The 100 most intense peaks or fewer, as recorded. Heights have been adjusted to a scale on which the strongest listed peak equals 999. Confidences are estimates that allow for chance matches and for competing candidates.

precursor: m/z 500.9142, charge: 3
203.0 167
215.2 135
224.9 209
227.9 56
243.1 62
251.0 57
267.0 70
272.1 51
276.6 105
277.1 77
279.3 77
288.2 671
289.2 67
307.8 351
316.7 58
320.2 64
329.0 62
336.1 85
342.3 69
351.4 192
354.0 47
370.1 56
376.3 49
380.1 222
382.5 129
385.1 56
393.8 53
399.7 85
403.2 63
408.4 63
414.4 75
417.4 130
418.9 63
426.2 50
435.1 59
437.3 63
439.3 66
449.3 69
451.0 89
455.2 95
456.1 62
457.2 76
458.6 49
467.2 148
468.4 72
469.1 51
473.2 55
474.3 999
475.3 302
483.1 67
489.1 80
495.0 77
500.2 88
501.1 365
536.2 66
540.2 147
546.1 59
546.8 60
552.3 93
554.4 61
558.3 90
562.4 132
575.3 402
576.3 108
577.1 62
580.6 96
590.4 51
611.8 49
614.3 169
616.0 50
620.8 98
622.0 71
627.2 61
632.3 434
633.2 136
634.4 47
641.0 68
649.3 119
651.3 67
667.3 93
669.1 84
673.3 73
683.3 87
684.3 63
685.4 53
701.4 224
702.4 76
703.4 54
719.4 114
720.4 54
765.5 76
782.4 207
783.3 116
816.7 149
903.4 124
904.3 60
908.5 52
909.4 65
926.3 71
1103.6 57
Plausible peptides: {"LEHSLSDSGTGELR": 0.99}
Modifications: none | Calculated mass: 1499.7216 Da | Error: -0.6 ppm | Explained intensity: 46% | Neutral mass: 1499.721 Da | Order not fixed by the main ion series: L1-E2, L5-S6, G11-E12, L13-R14
Ion assignments: [(215.2, "a2"), (243.1, "b2"), (288.2, "y2"), (351.4, "y7-H2O(2+)"), (380.1, "b3"), (467.2, "b4"), (474.3, "y4"), (475.3, "y4 M+1"), (552.3, "a5 or y11-H2O(2+)"), (558.3, "y5-NH3"), (562.4, "b5-H2O"), (575.3, "y5"), (576.3, "y5 M+1"), (614.3, "y6-H2O"), (620.8, "y12-H2O(2+)"), (632.3, "y6"), (633.2, "y6 M+1"), (649.3, "b6-H2O"), (667.3, "b6"), (701.4, "y7-H2O"), (719.4, "y7"), (720.4, "y7 M+1"), (782.4, "b7"), (783.3, "b7 M+1")]

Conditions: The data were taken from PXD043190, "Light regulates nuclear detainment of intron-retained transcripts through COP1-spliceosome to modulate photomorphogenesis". Organism of origin: Arabidopsis thaliana. Experimental condition: genotype: DCS5 overexpression (YFP tag); treatment: immunoprecipitation bait DCS5 (YFP tag). Digestion was done with trypsin. Mass spectrometer Orbitrap Fusion, fragmentation HCD. Expect fragment mass errors of up to 0.5 m/z.